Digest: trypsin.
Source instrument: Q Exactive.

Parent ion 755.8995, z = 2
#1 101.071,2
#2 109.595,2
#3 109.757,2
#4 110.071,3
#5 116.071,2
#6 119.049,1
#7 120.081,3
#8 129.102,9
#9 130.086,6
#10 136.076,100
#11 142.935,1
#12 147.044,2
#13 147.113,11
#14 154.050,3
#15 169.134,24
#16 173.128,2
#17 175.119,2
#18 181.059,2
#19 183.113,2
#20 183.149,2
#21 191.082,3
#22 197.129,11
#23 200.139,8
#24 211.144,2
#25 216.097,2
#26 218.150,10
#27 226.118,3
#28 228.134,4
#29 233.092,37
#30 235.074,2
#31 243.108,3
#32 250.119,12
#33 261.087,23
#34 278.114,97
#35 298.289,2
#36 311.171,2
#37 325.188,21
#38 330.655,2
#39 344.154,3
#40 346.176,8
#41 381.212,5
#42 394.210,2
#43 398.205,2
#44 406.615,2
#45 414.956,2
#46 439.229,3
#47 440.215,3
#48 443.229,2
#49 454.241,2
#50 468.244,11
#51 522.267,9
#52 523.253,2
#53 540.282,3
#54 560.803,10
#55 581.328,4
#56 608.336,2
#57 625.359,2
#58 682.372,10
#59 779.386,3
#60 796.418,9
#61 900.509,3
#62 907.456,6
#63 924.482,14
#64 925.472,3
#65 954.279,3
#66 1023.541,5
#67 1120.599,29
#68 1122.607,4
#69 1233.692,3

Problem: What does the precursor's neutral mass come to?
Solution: 1509.784 Da. Working: subtract the proton mass 1.00728 from the m/z, then multiply by 2.

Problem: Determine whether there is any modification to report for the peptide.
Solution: No.

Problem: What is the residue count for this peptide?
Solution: 13 residues in total.

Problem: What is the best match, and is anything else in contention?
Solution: YNLPVQNTLSYAK
Estimated confidence: 0.99

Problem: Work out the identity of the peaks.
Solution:
- y1, 147.113
- y2, 218.150
- y3, 381.212
- y4, 468.244
- y5, 581.328
- y6, 682.372
- y7, 796.418
- y8, 924.482
- y9, 1023.541
- y10, 1120.599
- y10(2+), 560.803
- y11, 1233.692
- b2, 278.114
- y1-H2O, 129.102
- y1-NH3, 130.086
- y2-H2O, 200.139
- y7-NH3, 779.386
- y8-NH3, 907.456
- y11-H2O(2+), 608.336
- b2-NH3, 261.087
- a2, 250.119
- internal PV-CO, 169.134
- internal LP-CO, 183.149
- internal PV, 197.129
- internal LP, 211.144
- internal NT, 216.097
- internal NL, 228.134
- internal QN, 243.108
- internal NLP, 325.188
- internal QNT, 344.154
- internal PVQN, 439.229
- imm Q, 101.071
- imm Y, 136.076

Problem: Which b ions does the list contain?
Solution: b2.

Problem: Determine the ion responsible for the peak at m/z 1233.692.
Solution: The identity of the m/z 1233.692 peak is y11: the last 11 residues (LPVQNTLSYAK), charge 1+.